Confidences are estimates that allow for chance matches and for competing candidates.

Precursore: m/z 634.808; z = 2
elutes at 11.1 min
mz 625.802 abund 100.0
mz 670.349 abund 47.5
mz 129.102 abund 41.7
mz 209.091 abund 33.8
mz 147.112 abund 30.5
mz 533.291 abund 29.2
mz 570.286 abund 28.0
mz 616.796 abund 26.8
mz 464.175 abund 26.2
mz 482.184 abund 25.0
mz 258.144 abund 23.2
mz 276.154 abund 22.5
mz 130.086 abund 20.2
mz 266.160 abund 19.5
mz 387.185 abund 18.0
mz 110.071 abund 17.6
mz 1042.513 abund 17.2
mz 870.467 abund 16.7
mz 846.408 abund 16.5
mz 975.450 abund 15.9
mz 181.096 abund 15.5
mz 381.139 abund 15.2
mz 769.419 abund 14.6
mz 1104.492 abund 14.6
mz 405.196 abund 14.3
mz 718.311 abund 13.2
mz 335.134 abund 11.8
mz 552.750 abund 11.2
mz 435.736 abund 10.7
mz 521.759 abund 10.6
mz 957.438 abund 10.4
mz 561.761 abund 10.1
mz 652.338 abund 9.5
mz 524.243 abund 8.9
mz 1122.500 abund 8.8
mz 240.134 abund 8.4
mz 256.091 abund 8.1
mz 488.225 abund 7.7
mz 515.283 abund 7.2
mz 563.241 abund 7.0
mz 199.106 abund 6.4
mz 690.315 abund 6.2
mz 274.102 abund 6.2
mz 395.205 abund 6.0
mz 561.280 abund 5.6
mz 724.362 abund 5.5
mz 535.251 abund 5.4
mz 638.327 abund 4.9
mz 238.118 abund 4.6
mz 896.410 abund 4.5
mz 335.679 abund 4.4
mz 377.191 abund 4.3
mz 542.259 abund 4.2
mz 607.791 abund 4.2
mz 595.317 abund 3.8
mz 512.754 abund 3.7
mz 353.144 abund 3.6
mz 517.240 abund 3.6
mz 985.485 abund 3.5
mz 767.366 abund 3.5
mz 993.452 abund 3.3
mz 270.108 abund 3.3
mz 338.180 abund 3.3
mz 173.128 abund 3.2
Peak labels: 110.071 Imm-H, 129.102 y1-H2O, 130.086 y1-NH3, 147.112 y1, 199.106 a2, 209.091 b2-H2O, 256.091 int. GDT-H2O, 258.144 y2-H2O, 266.160 int. HK, 270.108 int. PGD, 274.102 int. GDT, 276.154 y2, 335.679 y5 2+, 338.180 int. TVH, 377.191 int. HKE-H2O, 381.139 b4-H2O, 387.185 y3-H2O, 395.205 int. HKE, 405.196 y3, 435.736 y7 2+, 482.184 b5-H2O, 488.225 b9-H2O 2+, 512.754 y9-H2O 2+, 515.283 y4-H2O, 521.759 y9 2+, 524.243 int. HKEE, 533.291 y4, 552.750 b10-H2O 2+, 561.280 y10-H2O 2+, 570.286 y10 2+, 625.802 prec-H2O 2+, 652.338 y5-H2O, 670.349 y5, 718.311 b7-H2O, 769.419 y6, 846.408 b8-H2O, 870.467 y7, 975.450 b9-H2O, 985.485 y8, 993.452 b9, 1042.513 y9, 1104.492 b10-H2O, 1122.500 b10
Leading candidate: EPGDTVHKEEK
Chance of being right: 99%
Elemental formula: C53H85N15O21 | Calculated monoisotopic mass: 1267.6044 Da | Explained intensity: 81% | Backbone bonds with an ion: 10 of 10 | Protein match: p21-activated protein kinase-interacting protein 1 (PAK1IP1, Q9NWT1) | Protein positions: 333-343 | Neutral mass: 1267.601 Da | Order taken from the database: none

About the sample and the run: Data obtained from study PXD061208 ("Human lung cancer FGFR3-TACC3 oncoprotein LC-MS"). The sample material stems from Homo sapiens. Experimental condition: strain: A549; material: cell lysate immunoprecipitate; genotype: FGFR3 overexpression; extract: anti-FLAG immunoprecipitation. The proteins had been digested by trypsin. The instrument in this experiment was Orbitrap Exploris 480; ions were fragmented by HCD.